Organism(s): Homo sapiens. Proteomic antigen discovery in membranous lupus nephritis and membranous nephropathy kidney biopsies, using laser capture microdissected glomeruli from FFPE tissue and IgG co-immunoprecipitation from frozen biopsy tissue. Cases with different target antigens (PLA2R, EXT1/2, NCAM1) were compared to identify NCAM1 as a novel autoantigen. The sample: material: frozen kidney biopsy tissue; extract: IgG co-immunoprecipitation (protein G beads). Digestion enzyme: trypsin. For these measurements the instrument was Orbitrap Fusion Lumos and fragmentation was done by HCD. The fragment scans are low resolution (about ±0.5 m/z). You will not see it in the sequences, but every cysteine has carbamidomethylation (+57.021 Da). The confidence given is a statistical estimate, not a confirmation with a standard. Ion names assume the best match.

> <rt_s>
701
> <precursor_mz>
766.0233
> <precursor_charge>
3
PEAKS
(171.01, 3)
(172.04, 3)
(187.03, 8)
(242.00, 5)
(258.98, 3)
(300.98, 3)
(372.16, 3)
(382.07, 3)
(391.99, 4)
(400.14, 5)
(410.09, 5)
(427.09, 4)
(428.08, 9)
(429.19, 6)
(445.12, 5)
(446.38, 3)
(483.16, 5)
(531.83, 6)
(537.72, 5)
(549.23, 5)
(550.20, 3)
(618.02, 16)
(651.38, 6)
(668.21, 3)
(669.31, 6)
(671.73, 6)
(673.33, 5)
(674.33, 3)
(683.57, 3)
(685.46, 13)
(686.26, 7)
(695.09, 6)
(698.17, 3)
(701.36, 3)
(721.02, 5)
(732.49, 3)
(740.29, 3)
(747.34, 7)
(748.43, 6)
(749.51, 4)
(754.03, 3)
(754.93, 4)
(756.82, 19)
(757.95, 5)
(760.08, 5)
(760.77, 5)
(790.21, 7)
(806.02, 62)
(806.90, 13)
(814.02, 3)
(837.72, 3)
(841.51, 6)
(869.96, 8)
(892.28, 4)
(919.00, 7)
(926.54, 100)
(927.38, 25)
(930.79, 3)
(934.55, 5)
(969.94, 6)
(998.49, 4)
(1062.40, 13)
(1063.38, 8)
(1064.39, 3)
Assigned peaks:
* 372.16 = y4
* 1062.40 = y12
* 685.46 = y15(2+) +P(+15.99)GH
* 721.02 = y16(2+) +A
* 806.02 = y18(2+) +P(+15.99)G
* 841.51 = y19(2+) +A
* 869.96 = y20(2+) +G
* 926.54 = y21(2+) +P(+15.99)
* 969.94 = y22(2+) +S
* 998.49 = y23(2+) +G
* 300.98 = b3 +GEN
* 445.12 = b5 +GS
* 549.23 = b13(2+)
* 934.55 = b21(2+)
* 427.09 = b5-18
* 428.08 = b5-17
* 668.21 = b8-18
* 618.02 = b14(2+) or y21(3+)
* 1063.38 = y12 iso1
Candidates:
1. GENGSP(+15.99)GAP(+15.99)GAP(+15.99)GHP(+15.99)GPP(+15.99)GPVGPAGK [uncertain, 55%]
2. GENGSP(+15.99)GAP(+15.99)GAP(+15.99)GHP(+15.99)GPPGP(+15.99)VGPAGK [outside chance, 10%]
3. something else [outside chance, 35%]